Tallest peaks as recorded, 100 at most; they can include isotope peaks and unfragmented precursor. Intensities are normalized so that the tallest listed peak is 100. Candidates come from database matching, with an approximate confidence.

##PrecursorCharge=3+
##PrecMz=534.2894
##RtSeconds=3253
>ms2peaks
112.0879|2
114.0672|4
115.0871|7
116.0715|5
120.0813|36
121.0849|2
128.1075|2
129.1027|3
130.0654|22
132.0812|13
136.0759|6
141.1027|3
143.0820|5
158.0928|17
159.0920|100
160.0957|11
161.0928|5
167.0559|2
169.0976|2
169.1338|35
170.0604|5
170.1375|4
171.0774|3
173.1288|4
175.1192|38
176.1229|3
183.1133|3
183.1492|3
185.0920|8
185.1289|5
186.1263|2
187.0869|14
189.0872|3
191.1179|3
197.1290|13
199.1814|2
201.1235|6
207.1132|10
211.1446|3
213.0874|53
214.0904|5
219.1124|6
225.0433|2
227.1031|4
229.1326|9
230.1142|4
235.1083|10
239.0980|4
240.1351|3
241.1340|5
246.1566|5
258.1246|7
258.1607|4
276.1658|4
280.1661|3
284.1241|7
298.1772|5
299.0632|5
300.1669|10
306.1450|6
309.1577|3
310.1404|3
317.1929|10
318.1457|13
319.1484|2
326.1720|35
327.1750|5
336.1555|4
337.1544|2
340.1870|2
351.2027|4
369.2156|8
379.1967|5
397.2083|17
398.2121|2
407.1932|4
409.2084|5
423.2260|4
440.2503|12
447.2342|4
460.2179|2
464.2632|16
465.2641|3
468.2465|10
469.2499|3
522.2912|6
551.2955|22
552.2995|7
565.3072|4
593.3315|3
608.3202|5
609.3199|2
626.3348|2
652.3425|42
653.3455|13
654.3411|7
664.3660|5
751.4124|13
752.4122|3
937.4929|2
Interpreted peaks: 175.1192 (y1 +R); 246.1566 (y2 +A); 317.1929 (y3 +A); 464.2632 (y4 +F); 551.2955 (y5 +S); 652.3425 (y6 +T); 751.4124 (y7 +V); 937.4929 (y8 +W); 197.1290 (b2 +PV); 409.2084 (b4 +PD); 522.2912 (b5 +L); 593.3315 (b6 +A); 664.3660 (b7 +A); 158.0928 (y1-NH3); 229.1326 (y2-NH3); 300.1669 (y3-NH3); 447.2342 (y4-NH3); 169.1338 (a2); 115.0871 (int. AA-CO); 143.0820 (int. AA); 161.0928 (int. TS-CO); 171.0774 (int. TS-H2O); 173.1288 (int. VT-CO); 183.1133 (int. VT-H2O); 185.0920 (int. PD-CO); 185.1289 (int. LA); 189.0872 (int. TS); 191.1179 (int. FA-CO); 201.1235 (int. VT); 207.1132 (int. SF-CO); 213.0874 (int. PD); 219.1124 (int. FA); 235.1083 (int. SF); 258.1246 (int. AW); 306.1450 (int. SFA); 318.1457 (int. TSF-H2O); 326.1720 (int. PDL); 336.1555 (int. TSF); 397.2083 (int. PDLA); 407.1932 (int. TSFA); 468.2465 (int. PDLAA); 112.0879 (Imm-R-NH3); 120.0813 (Imm-F); 159.0920 (Imm-W); 121.0849 (Imm-F iso1); 160.0957 (Imm-W iso1); 170.1375 (a2 iso1); 176.1229 (y1 iso1); 214.0904 (int. PD iso1); 319.1484 (int. TSF-H2O iso1); 327.1750 (int. PDL iso1); 398.2121 (int. PDLA iso1); 465.2641 (y4 iso1); 469.2499 (int. PDLAA iso1); 552.2995 (y5 iso1); 653.3455 (y6 iso1); 752.4122 (y7 iso1)
Best match: PVPDLAAWVTSFAAR, very strong
Chemical formula: C75H113N19O20
Precursor mass error: +3.4 ppm
Share of listed intensity explained: 77%
Cleavages seen: 12 of 14
Observed mass: 1599.846 Da
Order taken from the database: P1-V2, P3-D4

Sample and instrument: Organism(s): Homo sapiens. Experimental condition: material: urinary exosomes. The data were collected using HCD fragmentation.